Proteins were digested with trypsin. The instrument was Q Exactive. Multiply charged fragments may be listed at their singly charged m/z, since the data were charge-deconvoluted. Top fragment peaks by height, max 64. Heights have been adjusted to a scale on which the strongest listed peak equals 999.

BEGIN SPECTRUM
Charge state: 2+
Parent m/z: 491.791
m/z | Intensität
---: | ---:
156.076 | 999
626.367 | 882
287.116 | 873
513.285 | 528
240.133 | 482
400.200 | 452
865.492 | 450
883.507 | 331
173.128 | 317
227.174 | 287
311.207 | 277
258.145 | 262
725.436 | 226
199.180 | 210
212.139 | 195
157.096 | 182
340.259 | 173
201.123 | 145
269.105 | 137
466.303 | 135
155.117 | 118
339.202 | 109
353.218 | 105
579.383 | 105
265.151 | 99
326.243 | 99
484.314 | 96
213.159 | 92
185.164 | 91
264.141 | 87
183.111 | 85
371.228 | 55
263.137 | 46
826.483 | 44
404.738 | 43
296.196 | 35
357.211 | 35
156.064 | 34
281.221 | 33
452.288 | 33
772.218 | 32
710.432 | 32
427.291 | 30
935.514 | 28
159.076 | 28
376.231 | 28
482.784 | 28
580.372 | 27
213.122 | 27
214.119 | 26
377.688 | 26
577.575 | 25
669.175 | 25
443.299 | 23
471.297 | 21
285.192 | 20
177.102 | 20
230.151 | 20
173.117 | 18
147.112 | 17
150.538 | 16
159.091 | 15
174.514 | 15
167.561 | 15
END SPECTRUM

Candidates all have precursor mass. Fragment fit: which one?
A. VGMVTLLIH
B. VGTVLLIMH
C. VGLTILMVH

VGTVLLIMH, option B.

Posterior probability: 0.99
Ions assigned: 156.08 y1; 157.10 b2; 159.08 int(GT); 173.13 int(TV-CO); 183.11 int(TV-H2O); 185.16 int(VL-CO); 199.18 int(LL-CO); 201.12 int(TV); 213.16 int(VL); 227.17 int(LL); 230.15 a3; 240.13 b3-H2O; 258.15 b3; 269.11 y2-H2O; 287.12 y2; 326.24 int(VLL); 339.20 b4-H2O; 340.26 int(LLI); 357.21 b4; 371.23 int(GTVL); 400.20 y3; 404.74 y7-H2O^2+; 427.29 int(TVLL); 452.29 b5-H2O; 471.30 int(LLIM); 482.78 prec-H2O^2+; 513.29 y4; 626.37 y5; 725.44 y6; 826.48 y7; 865.49 y8-H2O; 883.51 y8